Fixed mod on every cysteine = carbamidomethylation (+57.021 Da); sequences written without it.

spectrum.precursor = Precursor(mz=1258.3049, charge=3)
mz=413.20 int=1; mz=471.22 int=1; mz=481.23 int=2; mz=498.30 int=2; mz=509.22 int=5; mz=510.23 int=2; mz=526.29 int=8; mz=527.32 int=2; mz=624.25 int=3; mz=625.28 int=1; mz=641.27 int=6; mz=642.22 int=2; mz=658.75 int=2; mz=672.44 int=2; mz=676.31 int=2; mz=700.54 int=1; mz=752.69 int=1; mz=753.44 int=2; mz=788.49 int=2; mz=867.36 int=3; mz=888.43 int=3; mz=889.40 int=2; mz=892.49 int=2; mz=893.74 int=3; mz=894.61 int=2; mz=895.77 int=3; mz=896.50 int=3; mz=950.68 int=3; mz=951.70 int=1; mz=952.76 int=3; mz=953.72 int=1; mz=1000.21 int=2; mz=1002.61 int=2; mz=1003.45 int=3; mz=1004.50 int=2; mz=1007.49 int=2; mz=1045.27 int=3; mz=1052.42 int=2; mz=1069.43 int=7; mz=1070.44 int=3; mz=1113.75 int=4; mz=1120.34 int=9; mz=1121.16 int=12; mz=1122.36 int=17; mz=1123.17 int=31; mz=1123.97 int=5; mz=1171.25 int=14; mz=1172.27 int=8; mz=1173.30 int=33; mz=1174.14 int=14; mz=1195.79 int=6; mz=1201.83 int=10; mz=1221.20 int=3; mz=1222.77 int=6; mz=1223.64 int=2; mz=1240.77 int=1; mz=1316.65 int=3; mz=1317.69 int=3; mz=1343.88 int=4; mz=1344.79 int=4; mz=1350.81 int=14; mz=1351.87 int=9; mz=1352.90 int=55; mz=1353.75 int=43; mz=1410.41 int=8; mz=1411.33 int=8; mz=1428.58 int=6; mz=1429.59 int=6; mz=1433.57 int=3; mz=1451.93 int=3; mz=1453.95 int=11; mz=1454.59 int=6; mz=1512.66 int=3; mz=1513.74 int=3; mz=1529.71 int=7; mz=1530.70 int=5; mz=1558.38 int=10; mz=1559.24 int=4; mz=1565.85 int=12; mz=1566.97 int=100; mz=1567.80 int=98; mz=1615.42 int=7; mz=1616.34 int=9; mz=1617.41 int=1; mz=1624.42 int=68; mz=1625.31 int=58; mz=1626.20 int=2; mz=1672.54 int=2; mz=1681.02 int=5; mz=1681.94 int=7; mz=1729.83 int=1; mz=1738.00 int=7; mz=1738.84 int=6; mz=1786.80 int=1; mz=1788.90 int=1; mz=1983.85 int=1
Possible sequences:
  GIQNIDPESDPYVTPGSVLGGTATSPIVDTDHQLLR(+10)	99%
Mods: a heavy SILAC label on R36 | Monoisotopic mass: 3771.8831 Da | Explained intensity: 49% | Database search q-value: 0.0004 | Protein match: Trinucleotide repeat-containing gene 6B protein (TNRC6B, Q9UPQ9) | Protein positions: 1488-1523 | Measured neutral mass: 3771.893 Da | Residues whose order the peaks leave open: G1-Q3, P7-E8, P11-Y12, P15-V18, L19-S25, P26-V28, D29-Q33, L34-R36
What each peak is:
  509.22 b5-NH3+
  510.23 b5-NH3+ 13C
  526.29 b5+
  527.32 b5+ 13C
  624.25 b6-NH3+
  625.28 b6-NH3+ 13C
  641.27 b6+
  642.22 b6+ 13C
  867.36 b8+
  952.76 y18++
  1007.49 y8+
  1069.43 b10+
  1070.44 b10+ 13C
  1113.75 y22-H2O++
  1121.16 y32+++
  1122.36 y22++
  1173.30 y23++
  1201.83 y34+++ or y10-H2O+
  1222.77 y24++
  1316.65 y11+
  1343.88 y26-H2O++
  1352.90 y26++
  1410.41 y27++
  1428.58 b13+
  1429.59 b13+ 13C
  1453.95 y28++
  1512.66 b14-NH3+
  1513.74 b14-NH3+ 13C
  1529.71 b14+
  1530.70 b14+ 13C
  1566.97 y30++
  1615.42 y31-H2O++
  1624.42 y31++
  1681.02 y32++
  1681.94 b33++
  1738.00 y33++

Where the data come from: Origin (species): Homo sapiens. Experimental condition: strain: 293T; material: cell lysate; extract: streptavidin affinity purification. Proteins were cut into peptides with trypsin. Source instrument: LTQ Orbitrap Velos. Fragment masses are of low resolution, good to about 0.5 m/z.